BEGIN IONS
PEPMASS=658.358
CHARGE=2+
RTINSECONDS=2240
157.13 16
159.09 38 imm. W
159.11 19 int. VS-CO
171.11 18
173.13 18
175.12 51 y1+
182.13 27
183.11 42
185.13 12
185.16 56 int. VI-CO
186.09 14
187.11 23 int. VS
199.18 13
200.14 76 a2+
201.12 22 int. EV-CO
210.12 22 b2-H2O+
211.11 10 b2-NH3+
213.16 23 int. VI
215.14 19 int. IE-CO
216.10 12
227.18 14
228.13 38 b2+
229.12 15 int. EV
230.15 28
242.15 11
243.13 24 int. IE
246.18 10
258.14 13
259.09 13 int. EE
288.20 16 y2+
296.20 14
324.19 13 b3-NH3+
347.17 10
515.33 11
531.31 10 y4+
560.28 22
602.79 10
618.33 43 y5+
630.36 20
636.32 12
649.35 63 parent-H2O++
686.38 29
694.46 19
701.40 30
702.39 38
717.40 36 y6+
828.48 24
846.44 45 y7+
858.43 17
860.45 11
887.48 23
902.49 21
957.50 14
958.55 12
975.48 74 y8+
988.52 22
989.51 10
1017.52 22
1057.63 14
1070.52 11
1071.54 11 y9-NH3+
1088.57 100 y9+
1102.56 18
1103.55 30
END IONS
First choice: QVIEEVSGWLR
Confidence: 0.90
Modified residues: none; Molecular formula: C59H94N16O18; Share of listed intensity explained: 55%; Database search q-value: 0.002; Residues the ladder does not order: Q1-V2, G8-W9

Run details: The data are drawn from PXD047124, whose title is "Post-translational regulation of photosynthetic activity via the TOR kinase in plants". Organism: Nicotiana benthamiana. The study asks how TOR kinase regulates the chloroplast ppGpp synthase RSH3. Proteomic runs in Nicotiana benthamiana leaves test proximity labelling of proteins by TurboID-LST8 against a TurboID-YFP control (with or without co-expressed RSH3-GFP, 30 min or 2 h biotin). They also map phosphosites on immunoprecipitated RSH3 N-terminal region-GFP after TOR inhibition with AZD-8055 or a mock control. Proteolysis: trypsin. Fragmentation was carried out by HCD, with Q Exactive as the instrument.